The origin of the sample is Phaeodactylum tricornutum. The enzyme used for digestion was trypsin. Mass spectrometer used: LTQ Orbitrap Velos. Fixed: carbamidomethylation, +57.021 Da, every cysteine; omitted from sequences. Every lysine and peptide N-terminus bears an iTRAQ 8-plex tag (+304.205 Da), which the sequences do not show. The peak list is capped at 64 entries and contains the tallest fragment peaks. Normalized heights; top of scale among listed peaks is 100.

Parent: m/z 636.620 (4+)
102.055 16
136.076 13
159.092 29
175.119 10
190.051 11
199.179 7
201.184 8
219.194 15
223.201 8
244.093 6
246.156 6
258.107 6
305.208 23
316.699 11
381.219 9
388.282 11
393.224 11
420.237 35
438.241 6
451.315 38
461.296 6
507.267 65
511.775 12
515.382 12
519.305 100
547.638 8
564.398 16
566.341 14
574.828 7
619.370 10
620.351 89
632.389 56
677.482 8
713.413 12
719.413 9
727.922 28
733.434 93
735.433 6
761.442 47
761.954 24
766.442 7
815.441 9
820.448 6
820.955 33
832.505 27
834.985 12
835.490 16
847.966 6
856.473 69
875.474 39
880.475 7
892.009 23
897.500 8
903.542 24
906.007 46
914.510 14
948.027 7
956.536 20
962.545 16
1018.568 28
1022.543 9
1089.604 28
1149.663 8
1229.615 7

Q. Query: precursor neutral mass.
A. 2542.451 Da, i.e. (m/z − 1.00728) × 4.

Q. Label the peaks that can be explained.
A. 519.305 = b2; 733.434 = y6; 620.351 = y5; 856.473 = b10²⁺; 507.267 = y4; 632.389 = b3; 761.442 = b4; 906.007 = b11²⁺; 875.474 = b5; 420.237 = b1; 820.955 = b9²⁺; 727.922 = b7²⁺; 1018.568 = y9; 1089.604 = y10; 832.505 = y7; 903.542 = y8; 892.009 = y13²⁺; 956.536 = y14²⁺; 835.490 = y12²⁺ isotope; 962.545 = b12²⁺; 102.055 = Imm-E; 834.985 = y12²⁺; 393.224 = y3; 175.119 = y1; 619.370 = internal KAD; 1022.543 = b6; 719.413 = b7-NH3²⁺; 1149.663 = b15²⁺; 897.500 = b11-NH3²⁺; 766.442 = internal FKAD; 948.027 = y14-NH3²⁺; 244.093 = internal EN; 258.107 = internal ADA; 246.156 = y2; 847.966 = b10-NH3²⁺

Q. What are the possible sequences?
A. DVIENFKADAVLLNFAR
Assignment confidence: 99%

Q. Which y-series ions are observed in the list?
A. y1, y2, y3, y4, y5, y6, y7, y8, y9, y10, y12, y13 and y14.

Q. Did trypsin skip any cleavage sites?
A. 1: after K7.